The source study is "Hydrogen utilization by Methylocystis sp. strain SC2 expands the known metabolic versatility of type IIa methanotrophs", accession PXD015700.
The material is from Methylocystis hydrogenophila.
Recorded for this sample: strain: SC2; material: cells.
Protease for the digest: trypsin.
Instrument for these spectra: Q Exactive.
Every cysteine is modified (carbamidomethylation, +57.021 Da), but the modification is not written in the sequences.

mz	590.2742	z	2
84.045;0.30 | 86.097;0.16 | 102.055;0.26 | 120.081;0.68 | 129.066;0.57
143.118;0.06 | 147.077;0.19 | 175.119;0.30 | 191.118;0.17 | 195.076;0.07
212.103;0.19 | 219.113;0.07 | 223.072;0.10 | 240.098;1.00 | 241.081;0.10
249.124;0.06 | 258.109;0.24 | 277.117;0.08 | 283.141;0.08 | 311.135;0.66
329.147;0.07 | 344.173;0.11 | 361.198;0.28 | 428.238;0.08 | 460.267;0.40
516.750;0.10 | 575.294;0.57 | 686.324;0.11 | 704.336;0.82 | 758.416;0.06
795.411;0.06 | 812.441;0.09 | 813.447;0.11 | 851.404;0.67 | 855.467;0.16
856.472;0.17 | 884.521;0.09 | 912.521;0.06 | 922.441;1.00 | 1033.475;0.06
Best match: EQAFEDVWR
Est. probability: 99%
Mods: none
Elemental formula: C53H74N14O17
Residues whose order the peaks leave open: E1-Q2
Ion assignments:
84.05 E-H2O immonium
102.06 a(1)
120.08 F immonium
175.12 y(1)
191.12 int(AF-CO)
219.11 int(AF)
240.10 b(2)-H2O
241.08 b(2)-NH3
249.12 int(FE-CO)
258.11 b(2)
277.12 int(FE)
311.14 b(3)-H2O
329.15 b(3)
344.17 y(2)-NH3
361.20 y(2)
460.27 y(3)
516.75 y(8)-H2O 2+
575.29 y(4)
686.32 y(5)-H2O
704.34 y(5)
851.40 y(6)
922.44 y(7)
1033.48 y(8)-NH3